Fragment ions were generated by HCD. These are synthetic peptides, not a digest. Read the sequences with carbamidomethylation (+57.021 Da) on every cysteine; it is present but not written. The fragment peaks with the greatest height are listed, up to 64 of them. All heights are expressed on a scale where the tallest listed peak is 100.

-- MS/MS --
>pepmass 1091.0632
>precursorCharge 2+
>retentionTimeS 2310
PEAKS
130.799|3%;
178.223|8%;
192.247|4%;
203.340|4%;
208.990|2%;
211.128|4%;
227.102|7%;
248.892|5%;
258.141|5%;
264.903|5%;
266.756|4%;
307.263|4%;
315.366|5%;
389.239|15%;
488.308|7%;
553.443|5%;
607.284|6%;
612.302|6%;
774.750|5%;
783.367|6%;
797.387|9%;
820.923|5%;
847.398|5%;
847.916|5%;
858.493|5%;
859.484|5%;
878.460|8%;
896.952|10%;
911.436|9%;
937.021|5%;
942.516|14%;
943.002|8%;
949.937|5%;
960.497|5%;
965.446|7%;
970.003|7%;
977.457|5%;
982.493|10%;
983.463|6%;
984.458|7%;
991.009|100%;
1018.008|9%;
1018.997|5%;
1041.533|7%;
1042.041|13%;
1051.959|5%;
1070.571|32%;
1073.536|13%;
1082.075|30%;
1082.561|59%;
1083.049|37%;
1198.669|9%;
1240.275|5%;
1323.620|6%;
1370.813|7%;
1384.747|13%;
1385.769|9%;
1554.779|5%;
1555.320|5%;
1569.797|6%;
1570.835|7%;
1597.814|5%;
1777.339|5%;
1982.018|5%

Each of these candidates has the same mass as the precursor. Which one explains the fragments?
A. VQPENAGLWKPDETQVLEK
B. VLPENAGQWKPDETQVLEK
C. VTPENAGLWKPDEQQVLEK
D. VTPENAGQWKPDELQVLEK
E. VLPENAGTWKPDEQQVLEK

The peptide is VTPENAGQWKPDELQVLEK (D).

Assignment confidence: 99%
Fragment matches:
y17^2 991.009
precursor-17^2 1082.561
y9 1070.571
precursor-18^2 1082.075
y3 389.239
y11 1384.747
y18^2 iso1 1042.041
y17-17^2 982.493
b16^2 896.952
b18^2 1018.008
b8 797.387
y10 1198.669
y4 488.308
y18^2 1041.533
b9-18 965.446
internal-PE 227.102
b9 iso1 984.458
b9 983.463
y13 1569.797
b6 612.302
b12 1323.620
b15^2 847.398
y7 858.493
y14^2 820.923
y2-18 258.141